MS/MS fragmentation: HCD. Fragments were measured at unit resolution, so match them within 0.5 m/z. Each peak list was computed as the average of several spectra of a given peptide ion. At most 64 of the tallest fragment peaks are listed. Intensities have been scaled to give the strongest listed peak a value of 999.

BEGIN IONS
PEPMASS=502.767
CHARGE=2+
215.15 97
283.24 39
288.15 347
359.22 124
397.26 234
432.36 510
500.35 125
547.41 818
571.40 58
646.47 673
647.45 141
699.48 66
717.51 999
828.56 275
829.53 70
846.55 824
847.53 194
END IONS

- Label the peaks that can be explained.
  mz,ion
432.36,y_4
547.41,y_5 +D
646.47,y_6 +V
717.51,y_7 +A
846.55,y_8 +E
288.15,b_3 +SAE
359.22,b_4 +A
699.48,y_7-H2O
828.56,y_8-H2O
647.45,y_6 13C
847.53,y_8 13C

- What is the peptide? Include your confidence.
  SAEAVDLATK (confidence 0.99)

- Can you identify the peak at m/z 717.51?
  Ion y_7 is the peak at m/z 717.51: the last 7 residues (AVDLATK), charge 1+.

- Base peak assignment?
  That peak, m/z 717.51, is y_7: the last 7 residues (AVDLATK), charge 1+.